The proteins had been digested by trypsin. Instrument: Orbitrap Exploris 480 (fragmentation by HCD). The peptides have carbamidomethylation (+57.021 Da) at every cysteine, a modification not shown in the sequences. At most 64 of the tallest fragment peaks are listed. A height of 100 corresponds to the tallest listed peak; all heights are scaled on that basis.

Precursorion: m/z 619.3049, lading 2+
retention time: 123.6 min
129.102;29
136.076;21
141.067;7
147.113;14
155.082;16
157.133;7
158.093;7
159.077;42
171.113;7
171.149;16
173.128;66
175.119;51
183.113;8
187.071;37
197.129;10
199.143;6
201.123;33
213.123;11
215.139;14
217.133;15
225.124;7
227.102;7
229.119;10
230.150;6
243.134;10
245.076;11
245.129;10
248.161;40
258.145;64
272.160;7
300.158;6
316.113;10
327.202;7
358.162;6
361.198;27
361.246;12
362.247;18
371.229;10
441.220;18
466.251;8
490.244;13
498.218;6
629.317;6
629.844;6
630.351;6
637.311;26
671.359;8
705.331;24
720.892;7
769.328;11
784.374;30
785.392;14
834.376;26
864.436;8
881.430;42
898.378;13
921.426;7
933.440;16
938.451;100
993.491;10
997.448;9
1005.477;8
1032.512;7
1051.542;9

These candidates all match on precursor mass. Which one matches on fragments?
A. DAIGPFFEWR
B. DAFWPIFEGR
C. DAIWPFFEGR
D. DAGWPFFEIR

A

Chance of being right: 0.99
Ions assigned: {"158.09": "y(1)-NH3", "159.08": "a(2)", "175.12": "y(1)", "187.07": "b(2)", "272.16": "a(3)", "300.16": "b(3)", "361.20": "y(2)", "441.22": "y(6) 2+", "490.24": "y(3)", "637.31": "y(4)", "784.37": "y(5)", "881.43": "y(6)", "921.43": "y(7)-NH3", "938.45": "y(7)", "1051.54": "y(8)"}